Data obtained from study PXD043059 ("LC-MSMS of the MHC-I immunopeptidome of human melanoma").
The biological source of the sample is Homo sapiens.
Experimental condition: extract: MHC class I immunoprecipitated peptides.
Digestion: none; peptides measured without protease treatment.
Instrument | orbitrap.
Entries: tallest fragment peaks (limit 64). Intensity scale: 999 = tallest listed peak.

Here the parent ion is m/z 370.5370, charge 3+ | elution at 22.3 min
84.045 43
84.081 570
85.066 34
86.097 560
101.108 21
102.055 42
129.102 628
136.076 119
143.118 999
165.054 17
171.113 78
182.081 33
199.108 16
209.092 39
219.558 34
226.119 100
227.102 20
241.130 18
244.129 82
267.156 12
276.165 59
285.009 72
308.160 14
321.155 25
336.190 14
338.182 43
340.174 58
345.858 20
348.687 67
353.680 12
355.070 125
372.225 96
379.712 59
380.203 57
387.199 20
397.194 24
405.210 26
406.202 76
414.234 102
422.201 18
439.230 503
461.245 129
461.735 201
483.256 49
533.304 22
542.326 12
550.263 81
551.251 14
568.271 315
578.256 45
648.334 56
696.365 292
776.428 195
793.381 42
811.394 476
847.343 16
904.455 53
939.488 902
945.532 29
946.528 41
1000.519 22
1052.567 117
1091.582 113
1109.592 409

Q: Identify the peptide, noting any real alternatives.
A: GLKDKETRY 0.99

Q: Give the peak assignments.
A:
  182.081 y1
  338.182 y2
  439.230 y3
  568.271 y4
  696.365 y5
  348.687 y5++
  811.394 y6
  406.202 y6++
  939.488 y7
  1052.567 y8
  171.113 b2
  414.234 b4
  542.326 b5
  336.190 b6++
  321.155 y2-NH3
  422.201 y3-NH3
  550.263 y4-H2O
  551.251 y4-NH3
  340.174 y5-NH3++
  793.381 y6-H2O
  397.194 y6-H2O++
  461.245 y7-H2O++
  461.735 y7-NH3++
  199.108 b4-NH3++
  143.118 a2
  1109.592 p
  244.129 internal KD
  372.225 internal KDK
  387.199 internal ETR
  84.045 immonium E-H2O
  84.081 immonium K-NH3
  86.097 immonium L/I
  101.108 immonium K
  102.055 immonium E
  136.076 immonium Y